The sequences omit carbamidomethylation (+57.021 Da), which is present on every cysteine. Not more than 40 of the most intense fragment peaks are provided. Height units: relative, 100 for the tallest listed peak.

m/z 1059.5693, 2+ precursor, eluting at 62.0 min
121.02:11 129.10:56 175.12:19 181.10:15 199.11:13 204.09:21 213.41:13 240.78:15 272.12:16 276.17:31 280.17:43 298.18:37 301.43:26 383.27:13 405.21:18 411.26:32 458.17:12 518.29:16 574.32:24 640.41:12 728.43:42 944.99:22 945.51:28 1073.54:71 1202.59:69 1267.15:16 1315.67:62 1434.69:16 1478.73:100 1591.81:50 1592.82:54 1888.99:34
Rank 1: TKPTVIYLEGCQPILETR
Match confidence: 98%
Lower-ranked matches: none close
Formula: C94H156N24O29S; Matched intensity: 73%; Backbone bonds with an ion: 11 of 17; Protein match: Tetraspanin (cd63, Q6P2T9); Protein positions: 180-197; Taxon: Danio rerio; Precursor neutral mass: 2117.124 Da; Termini: one end was not made by the enzyme; Order not shown by the fragments: T1-K2, P3-V5, G10-Q12, P13-I14
Annotated peaks:
121.02 11 ?
129.10 56 ?
175.12 19 y_1
181.10 15 internal PT-H2O
199.11 13 internal PT
204.09 21 ?
213.41 13 ?
240.78 15 ?
272.12 16 ?
276.17 31 y_2
280.17 43 internal PTV-H2O
298.18 37 internal PTV
301.43 26 ?
383.27 13 ?
405.21 18 y_3
411.26 32 ?
458.17 12 ?
518.29 16 y_4
574.32 24 internal PTVIY
640.41 12 b_6
728.43 42 y_6
944.99 22 y_16(2+)
945.51 28 ?
1073.54 71 y_9
1202.59 69 y_10
1267.15 16 ?
1315.67 62 y_11
1434.69 16 ?
1478.73 100 y_12
1591.81 50 y_13
1592.82 54 y_13 M+1
1888.99 34 y_16

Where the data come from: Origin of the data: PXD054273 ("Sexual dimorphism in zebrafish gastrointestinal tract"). The analysed material came from Danio rerio. Recorded for this sample: material: gastrointestinal tract. Peptides were generated by digestion with trypsin. Instrument: Q Exactive HF (fragmentation by HCD).